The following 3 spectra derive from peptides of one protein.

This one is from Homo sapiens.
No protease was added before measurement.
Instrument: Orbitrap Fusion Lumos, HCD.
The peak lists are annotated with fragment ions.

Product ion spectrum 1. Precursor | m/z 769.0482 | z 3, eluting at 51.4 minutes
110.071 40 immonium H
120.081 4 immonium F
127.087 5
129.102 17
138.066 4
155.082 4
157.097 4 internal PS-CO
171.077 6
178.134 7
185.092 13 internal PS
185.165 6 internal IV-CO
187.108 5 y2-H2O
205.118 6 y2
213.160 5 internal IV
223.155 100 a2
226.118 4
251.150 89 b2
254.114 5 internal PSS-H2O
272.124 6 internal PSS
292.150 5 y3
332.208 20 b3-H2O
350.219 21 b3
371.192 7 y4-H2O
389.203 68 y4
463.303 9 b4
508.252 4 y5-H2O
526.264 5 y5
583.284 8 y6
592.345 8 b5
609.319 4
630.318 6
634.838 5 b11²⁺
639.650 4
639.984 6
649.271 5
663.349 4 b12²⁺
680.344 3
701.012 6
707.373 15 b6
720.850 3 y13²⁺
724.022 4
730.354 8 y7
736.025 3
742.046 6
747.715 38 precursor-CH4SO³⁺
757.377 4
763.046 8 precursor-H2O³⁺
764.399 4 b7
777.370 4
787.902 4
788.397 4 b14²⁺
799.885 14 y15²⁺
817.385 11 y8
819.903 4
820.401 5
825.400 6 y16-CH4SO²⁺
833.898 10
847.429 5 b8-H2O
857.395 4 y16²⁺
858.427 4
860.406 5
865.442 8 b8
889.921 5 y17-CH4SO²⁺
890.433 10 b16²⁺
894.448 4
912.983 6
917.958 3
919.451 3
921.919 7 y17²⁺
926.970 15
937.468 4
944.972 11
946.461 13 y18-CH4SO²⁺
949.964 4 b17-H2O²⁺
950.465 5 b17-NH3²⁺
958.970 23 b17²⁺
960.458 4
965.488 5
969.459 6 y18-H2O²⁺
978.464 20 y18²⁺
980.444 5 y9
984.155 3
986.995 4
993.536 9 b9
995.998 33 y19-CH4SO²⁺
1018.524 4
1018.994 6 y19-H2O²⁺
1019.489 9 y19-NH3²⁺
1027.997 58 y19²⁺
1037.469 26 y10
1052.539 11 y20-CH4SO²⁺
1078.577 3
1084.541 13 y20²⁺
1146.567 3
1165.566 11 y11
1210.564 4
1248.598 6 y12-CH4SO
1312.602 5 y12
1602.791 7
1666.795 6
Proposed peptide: HIVLEDGTKM(ox)KGYSFGHPSSV [high, 99%]

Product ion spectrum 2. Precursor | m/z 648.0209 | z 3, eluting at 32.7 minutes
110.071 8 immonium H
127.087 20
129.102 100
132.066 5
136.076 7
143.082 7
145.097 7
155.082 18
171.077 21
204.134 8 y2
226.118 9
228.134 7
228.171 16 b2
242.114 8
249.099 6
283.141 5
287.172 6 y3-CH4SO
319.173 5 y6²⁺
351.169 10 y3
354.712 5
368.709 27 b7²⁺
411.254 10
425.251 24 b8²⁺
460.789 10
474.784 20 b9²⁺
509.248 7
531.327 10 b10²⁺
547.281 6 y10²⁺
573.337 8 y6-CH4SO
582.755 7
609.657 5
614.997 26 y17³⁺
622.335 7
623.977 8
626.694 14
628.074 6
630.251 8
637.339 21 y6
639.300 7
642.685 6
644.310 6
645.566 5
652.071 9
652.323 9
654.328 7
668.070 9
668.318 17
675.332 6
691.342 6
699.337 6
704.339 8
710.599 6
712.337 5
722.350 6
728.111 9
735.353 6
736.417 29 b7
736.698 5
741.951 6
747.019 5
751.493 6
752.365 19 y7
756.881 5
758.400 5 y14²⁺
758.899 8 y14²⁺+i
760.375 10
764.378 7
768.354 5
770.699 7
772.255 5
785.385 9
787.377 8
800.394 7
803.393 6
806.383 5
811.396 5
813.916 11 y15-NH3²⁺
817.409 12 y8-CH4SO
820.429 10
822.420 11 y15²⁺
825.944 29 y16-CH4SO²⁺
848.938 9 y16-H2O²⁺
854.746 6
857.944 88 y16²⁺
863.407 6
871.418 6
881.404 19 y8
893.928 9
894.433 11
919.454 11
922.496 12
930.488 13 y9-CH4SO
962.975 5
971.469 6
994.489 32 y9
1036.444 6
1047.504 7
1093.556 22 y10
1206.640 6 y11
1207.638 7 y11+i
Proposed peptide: VKAQTAHIVLEDGTKM(ox)KG [high, 99%]

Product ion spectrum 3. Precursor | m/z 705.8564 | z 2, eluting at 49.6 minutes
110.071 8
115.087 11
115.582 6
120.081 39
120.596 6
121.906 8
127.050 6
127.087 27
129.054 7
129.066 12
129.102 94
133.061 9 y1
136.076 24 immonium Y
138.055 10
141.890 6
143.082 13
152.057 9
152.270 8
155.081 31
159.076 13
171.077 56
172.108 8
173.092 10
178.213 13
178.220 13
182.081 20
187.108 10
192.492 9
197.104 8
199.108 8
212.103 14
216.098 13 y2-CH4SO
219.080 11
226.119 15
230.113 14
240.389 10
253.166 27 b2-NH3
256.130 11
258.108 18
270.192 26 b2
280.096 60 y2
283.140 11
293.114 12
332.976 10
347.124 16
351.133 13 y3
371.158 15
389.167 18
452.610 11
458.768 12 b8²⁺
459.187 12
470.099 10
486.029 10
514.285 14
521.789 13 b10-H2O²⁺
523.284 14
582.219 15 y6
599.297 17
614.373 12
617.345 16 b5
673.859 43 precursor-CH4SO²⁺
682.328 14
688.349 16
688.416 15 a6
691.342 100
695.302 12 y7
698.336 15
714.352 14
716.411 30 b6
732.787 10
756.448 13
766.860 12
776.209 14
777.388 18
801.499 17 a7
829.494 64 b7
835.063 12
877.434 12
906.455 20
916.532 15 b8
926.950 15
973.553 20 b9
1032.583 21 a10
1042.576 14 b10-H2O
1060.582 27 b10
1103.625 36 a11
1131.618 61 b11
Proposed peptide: LRPSYVLSGSAM(ox)N [high, 99%]

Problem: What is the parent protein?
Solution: Carbamoyl-phosphate synthase [ammonia], mitochondrial (CPS1, P31327).

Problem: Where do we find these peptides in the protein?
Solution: VKAQTAHIVLEDGTKMKG (41-58), HIVLEDGTKMKGYSFGHPSSV (47-67), LRPSYVLSGSAMN (1128-1140).

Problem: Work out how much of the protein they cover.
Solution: They cover 3% of the protein, 40 of its 1500 residues.